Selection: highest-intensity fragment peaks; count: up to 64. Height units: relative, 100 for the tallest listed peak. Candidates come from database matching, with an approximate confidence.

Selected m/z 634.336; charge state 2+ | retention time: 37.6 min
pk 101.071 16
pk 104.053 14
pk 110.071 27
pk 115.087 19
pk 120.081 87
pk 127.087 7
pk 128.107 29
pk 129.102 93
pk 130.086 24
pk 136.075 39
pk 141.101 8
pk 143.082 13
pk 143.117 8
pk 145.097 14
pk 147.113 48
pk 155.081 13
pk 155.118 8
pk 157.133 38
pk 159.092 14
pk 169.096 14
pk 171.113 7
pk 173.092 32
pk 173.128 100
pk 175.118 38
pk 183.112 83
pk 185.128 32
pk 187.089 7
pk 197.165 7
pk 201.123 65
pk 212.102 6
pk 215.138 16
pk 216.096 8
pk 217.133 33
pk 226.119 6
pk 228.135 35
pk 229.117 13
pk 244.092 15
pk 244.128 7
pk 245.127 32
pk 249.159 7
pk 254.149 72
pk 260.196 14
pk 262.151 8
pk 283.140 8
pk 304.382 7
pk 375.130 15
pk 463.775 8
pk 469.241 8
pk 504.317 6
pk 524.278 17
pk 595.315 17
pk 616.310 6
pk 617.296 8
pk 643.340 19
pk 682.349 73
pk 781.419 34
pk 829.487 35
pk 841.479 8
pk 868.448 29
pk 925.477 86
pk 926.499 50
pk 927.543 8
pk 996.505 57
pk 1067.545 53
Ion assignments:
175.12  y1
262.15  y2
524.28  y4
595.32  y5
682.35  y6
781.42  y7
868.45  y8
925.48  y9
996.51  y10
1067.55  y11
201.12  b2
245.13  y2-NH3
183.11  b2-H2O
254.15  b3-H2O
469.24  b6-H2O
173.13  a2
115.09  internal-AA-CO
143.08  internal-AA
145.10  internal-TA-CO
155.08  internal-TA-H2O
173.09  internal-TA
216.10  internal-AGS
226.12  internal-TAA-H2O
244.13  internal-TAA
136.08  immonium Y
Putative IDs: {"VTAAGSVSAYVSR": "99%"}
Elemental formula: C54H90N16O19; Monoisotopic mass: 1266.6568 Da; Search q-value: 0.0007

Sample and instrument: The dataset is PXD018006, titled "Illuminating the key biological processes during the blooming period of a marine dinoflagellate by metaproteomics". In terms of species, the sample is from Prorocentrum donghaiense. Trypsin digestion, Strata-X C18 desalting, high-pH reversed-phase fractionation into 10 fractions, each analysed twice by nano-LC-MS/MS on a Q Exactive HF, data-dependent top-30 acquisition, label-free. Conditions of this sample: material: cells (field phytoplankton); setting: coastal sea, dinoflagellate bloom area; extract: tryptic peptides, high-pH reversed-phase fraction. Proteolytic enzyme: trypsin. Fragment spectra were generated by HCD and measured on Q Exactive HF.